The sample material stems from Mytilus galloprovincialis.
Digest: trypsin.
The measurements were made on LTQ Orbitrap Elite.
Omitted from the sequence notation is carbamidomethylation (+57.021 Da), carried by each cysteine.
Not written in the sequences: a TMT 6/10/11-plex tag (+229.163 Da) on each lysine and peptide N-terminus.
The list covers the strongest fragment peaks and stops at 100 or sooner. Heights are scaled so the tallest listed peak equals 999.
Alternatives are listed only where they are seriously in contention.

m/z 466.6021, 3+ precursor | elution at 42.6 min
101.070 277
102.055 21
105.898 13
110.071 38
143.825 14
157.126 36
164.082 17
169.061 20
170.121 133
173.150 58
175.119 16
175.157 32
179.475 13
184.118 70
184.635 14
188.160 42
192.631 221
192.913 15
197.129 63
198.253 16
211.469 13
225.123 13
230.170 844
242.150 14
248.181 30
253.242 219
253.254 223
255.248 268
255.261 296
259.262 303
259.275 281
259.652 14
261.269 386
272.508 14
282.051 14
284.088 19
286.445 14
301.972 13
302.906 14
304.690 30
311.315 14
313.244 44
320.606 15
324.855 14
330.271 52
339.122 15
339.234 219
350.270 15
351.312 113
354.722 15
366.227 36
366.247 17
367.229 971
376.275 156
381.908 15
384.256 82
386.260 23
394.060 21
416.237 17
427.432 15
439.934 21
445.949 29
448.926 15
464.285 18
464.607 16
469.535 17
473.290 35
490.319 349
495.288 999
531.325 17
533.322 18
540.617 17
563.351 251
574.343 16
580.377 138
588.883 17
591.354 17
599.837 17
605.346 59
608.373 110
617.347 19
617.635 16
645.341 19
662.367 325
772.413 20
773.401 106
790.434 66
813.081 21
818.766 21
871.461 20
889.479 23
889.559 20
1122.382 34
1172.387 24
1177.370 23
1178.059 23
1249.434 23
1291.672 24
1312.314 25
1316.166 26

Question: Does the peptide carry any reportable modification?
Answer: None.

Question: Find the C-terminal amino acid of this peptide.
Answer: K, that is, lysine.

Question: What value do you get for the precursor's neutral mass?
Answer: From (m/z − 1.00728) × 3 we get 1396.784 Da.

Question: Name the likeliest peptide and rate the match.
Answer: HQLQGDNK [secure, 99%]

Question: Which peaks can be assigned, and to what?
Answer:
ion	m/z
b2	495.29
b1	367.23
whole tag	230.17
y2	490.32
y4	662.37
Q immonium	101.07
a1	339.23
y1	376.28
a3	580.38
b3	608.37
y5-NH3	773.40
b1 2+	184.12
y5	790.43
y3	605.35
H immonium	110.07
y2-NH3	473.29
b3 2+	304.69
y5-H2O	772.41
y4-NH3	645.34
internal QL	242.15

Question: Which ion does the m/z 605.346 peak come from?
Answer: It is y3 at m/z 605.346: the last 3 residues (DNK), charge 1+.